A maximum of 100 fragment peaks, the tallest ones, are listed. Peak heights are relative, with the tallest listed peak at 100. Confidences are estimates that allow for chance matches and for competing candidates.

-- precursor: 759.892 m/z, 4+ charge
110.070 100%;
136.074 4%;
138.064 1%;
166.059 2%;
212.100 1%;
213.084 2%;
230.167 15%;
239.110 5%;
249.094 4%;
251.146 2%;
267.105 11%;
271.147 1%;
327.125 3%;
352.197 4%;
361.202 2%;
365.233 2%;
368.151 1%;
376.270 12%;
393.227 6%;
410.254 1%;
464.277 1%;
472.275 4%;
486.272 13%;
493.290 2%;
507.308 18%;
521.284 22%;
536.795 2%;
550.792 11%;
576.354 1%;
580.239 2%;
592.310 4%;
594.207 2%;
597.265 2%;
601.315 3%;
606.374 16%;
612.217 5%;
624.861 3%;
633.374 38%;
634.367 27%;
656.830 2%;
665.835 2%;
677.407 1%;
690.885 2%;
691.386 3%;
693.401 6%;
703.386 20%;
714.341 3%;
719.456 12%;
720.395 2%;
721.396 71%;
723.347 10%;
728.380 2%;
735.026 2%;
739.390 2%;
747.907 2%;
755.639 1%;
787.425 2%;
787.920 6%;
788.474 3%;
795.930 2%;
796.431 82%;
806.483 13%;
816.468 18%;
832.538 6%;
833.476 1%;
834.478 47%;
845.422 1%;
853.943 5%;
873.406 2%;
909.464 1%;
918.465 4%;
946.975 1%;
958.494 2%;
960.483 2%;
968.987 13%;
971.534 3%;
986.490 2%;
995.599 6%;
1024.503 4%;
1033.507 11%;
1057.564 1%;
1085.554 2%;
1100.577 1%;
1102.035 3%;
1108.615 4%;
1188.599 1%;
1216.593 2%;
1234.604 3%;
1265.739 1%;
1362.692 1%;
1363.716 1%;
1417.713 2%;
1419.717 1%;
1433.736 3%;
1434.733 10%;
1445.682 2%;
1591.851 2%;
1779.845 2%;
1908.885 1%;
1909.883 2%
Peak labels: imm H 110.07 | imm Y 136.07 | int. PN 212.10 | int. DP 213.08 | whole tag 230.17 | int. HE-CO 239.11 | int. HE-H2O 249.09 | int. IH 251.15 | int. HE 267.11 | int. NR 271.15 | int. DPN 327.13 | a1+ 365.23 | int. HET 368.15 | y1+ 376.27 | b1+ 393.23 | b6++ 486.27 | a2+ 493.29 | y2+ 507.31 | b2+ 521.28 | b7++ 550.79 | y7++ 576.35 | b8-H2O++ 592.31 | int. PNDNR 597.27 | b8++ 601.32 | y3+ 606.37 | y8-NH3++ 624.86 | y8++ 633.37 | b3+ 634.37 | b9-H2O++ 656.83 | b9++ 665.84 | y9++ 690.89 | y9++ iso1 691.39 | a4+ 693.40 | b4-H2O+ 703.39 | b10-H2O++ 714.34 | y4+ 719.46 | b4+ 721.40 | b10++ 723.35 | y16+++ 735.03 | y10-NH3++ 739.39 | y10++ 747.91 | p-NH3++++ 755.64 | y11-H2O++ 787.43 | y11-NH3++ 787.92 | y11++ 796.43 | a5+ 806.48 | b5-H2O+ 816.47 | y5+ 832.54 | b5+ 834.48 | y12++ 853.94 | y13-H2O++ 909.46 | y13++ 918.47 | y14-NH3++ 960.48 | y14++ 968.99 | b6+ 971.53 | y6+ 995.60 | y15-H2O++ 1024.50 | y15++ 1033.51 | b7+ 1100.58 | y16++ 1102.04 | y8+ 1265.74 | b10+ 1445.68 | y11+ 1591.85
Ranking:
1. [TMT6plex]-YQLSIHETEDPNDNRYLLVMK[TMT6plex], 99%
Elemental formula: C129[13C]8H216N32[15N]2O41S
Calculated mass: 3035.5792 Da
Backbone bonds with an ion: 20 of 20
Species: Mus musculus
Precursor neutral mass: 3035.539 Da
Order taken from the database: none

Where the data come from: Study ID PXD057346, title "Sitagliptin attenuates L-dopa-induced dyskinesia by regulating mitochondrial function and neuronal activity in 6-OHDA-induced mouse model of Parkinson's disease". Origin (species): Mus musculus. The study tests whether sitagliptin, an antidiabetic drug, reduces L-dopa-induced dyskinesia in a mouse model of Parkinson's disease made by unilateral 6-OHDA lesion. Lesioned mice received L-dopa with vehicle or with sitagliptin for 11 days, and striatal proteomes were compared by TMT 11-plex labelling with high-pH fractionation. The sample: run type: fraction series; material: striatum; mixed conditions: vehicle + L-dopa and sitagliptin + L-dopa; fraction: fraction 03. Protease used: trypsin. Spectra from Orbitrap Exploris 240, fragmentation method HCD.